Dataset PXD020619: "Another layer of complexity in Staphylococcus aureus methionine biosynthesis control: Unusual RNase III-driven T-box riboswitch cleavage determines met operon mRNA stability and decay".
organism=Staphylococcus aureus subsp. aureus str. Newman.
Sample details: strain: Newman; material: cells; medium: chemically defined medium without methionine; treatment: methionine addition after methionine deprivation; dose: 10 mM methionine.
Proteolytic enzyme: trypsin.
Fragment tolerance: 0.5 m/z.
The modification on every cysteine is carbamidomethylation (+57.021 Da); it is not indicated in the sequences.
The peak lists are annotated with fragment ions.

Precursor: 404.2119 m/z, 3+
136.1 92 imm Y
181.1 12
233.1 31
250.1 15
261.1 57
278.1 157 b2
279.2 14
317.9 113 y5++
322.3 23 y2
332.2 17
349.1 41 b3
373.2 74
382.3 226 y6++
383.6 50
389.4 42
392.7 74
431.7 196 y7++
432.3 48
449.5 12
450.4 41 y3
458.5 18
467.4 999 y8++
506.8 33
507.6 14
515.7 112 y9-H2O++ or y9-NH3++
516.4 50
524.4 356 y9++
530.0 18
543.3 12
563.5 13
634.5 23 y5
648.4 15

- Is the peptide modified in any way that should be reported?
  Yes, the following: a heavy SILAC label on R10.

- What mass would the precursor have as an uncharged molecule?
  Taking the proton mass 1.00728 off the m/z and then multiplying by 3 gives 1209.614 Da.

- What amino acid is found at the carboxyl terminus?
  R = arginine.

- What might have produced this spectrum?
  YNAVEAIQHR[Label:13C(6)15N(4)], firm

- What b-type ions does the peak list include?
  b2 and b3.

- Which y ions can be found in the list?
  y2, y3, y5, y6, y7, y8 and y9.